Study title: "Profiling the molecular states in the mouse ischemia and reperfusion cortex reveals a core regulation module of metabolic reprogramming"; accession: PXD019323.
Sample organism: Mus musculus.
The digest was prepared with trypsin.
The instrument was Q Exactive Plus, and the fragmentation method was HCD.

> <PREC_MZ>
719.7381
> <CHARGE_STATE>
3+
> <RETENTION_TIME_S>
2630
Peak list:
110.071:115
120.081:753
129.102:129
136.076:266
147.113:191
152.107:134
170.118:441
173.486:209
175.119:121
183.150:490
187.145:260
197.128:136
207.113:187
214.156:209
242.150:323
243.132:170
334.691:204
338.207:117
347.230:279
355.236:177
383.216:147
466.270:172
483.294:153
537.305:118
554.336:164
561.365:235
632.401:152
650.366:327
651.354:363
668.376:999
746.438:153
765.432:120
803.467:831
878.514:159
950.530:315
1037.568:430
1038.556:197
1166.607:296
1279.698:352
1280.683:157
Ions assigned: 147.113: y1 +K, 347.230: y3 +TV, 561.365: y4 +K[hydroxyisobutyryl], 632.401: y5 +A, 746.438: y6 +N, 803.467: y7 +G, 950.530: y8 +F, 1037.568: y9 +S, 1166.607: y10 +E, 1279.698: y11 +L, 242.150: b2 +QL, 355.236: b3 +L, 483.294: b4 +Q, 554.336: b5 +A, 668.376: b6 +N, 765.432: b7 +P, 878.514: b8 +I, 129.102: y1-H2O, 338.207: b3-NH3, 466.270: b4-NH3, 537.305: b5-NH3, 650.366: b6-H2O, 651.354: b6-NH3, 214.156: a2, 120.081: immonium F
Best hit: QLLQANPILESFGNAK[hydroxyisobutyryl]TVK
Estimated confidence: 90%
Lower-ranked matches: none found
Monoisotopic mass: 2156.1841 Da
Precursor error: +3.9 ppm
Bonds covered: 16 of 18
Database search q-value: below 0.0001
Species: Mus musculus
Neutral mass: 2156.192 Da
Order not fixed by the main ion series: Q1-L2, T17-V18